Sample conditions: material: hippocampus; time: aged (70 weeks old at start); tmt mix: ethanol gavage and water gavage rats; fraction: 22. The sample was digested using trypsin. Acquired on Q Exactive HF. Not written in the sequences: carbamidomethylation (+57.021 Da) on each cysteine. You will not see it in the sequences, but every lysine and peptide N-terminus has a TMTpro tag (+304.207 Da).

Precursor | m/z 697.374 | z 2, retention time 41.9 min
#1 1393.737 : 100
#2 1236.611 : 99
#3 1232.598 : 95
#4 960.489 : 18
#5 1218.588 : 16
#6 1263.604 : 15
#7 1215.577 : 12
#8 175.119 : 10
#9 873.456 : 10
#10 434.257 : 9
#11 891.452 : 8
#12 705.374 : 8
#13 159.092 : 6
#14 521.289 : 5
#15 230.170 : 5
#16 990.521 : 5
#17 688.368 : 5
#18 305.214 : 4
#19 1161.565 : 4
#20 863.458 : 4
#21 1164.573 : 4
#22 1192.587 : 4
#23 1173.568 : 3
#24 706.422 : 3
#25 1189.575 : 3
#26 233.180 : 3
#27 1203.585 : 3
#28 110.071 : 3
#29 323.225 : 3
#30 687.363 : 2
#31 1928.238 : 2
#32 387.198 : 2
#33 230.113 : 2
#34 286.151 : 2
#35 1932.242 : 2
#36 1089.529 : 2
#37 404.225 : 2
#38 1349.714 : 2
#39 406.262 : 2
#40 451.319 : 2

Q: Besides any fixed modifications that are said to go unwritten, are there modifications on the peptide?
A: No modification to report.

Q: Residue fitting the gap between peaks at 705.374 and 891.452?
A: Observed 186.078, residue mass 186.079, matched to tryptophan (W).

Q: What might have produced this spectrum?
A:
* ESPSWVTQR (99%)

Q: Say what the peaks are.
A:
ion	m/z
immonium W	159.092
y1	175.119
y2-NH3	286.151
whole tag	305.214
y3-NH3	387.198
y3	404.225
a1	406.262
b1	434.257
b2	521.289
b4-H2O	687.363
precursor-H2O++	688.368
b4	705.374
a5	863.458
y7	873.456
b5	891.452
y8	960.489
b6	990.521
precursor	1393.737